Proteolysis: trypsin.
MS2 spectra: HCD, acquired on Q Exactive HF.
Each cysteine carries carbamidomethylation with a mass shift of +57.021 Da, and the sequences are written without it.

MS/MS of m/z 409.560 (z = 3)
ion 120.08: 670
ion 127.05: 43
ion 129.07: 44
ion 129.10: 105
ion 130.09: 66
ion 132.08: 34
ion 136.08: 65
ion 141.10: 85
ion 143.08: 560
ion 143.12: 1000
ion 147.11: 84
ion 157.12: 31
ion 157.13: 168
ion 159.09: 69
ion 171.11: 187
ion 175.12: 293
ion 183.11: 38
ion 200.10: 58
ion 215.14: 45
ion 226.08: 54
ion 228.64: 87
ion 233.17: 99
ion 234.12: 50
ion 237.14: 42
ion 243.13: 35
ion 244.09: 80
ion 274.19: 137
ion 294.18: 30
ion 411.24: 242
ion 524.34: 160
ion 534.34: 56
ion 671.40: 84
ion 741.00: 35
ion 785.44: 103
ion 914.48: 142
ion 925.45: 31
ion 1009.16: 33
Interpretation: AAGIENFIHVR (very high, 99%)
Modified residues: none | Elemental formula: C55H87N17O15 | Share of listed intensity explained: 76% | Bonds covered: 9 of 10 | Neutral mass: 1225.658 Da | Stretches of unproven order: none
What each peak is:
- 175.12: y1
- 274.19: y2
- 411.24: y3
- 524.34: y4
- 671.40: y5
- 785.44: y6
- 914.48: y7
- 143.08: b2
- 200.10: b3
- 129.07: int(AG)
- 143.12: int(GI-CO)
- 171.11: int(GI)
- 215.14: int(IE-CO)
- 226.08: int(EN-H2O)
- 243.13: int(IE)
- 244.09: int(EN)
- 120.08: imm(F)